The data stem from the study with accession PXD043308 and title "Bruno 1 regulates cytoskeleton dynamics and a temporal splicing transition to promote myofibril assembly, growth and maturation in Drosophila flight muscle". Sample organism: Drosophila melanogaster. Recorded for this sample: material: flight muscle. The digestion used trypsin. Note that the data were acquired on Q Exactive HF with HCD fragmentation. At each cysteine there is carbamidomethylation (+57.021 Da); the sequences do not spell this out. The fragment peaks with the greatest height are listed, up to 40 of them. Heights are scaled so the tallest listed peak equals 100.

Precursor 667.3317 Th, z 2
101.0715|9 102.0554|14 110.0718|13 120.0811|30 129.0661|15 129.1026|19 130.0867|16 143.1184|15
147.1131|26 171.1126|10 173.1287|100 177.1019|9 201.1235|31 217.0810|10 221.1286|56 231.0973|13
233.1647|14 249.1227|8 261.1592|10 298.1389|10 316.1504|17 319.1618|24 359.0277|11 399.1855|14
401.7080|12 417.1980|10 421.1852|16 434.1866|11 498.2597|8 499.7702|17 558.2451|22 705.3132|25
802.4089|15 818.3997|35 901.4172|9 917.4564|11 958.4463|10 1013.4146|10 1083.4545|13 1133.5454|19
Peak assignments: 147.1131: y1; 421.1852: y3; 558.2451: y4; 705.3132: y5; 818.3997: y6; 1133.5454: y9; 201.1235: b2; 316.1504: b3; 417.1980: b4; 129.1026: y1-H2O; 130.0867: y1-NH3; 298.1389: b3-H2O; 399.1855: b4-H2O; 498.2597: b5-H2O; 173.1287: a2; 217.0810: internal DT; 233.1647: internal IF-CO; 261.1592: internal IF; 110.0718: imm. H; 120.0811: imm. F
Top hit: SIDTVIFHNCK, 99%
Modified residues: only the fixed ones; Chemical formula: C58H92N16O18S; Calculated mass: 1332.6496 Da; Explained intensity: 60%; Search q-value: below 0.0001; Measured neutral mass: 1332.649 Da; Residues the ladder does not order: S1-I2, N9-C10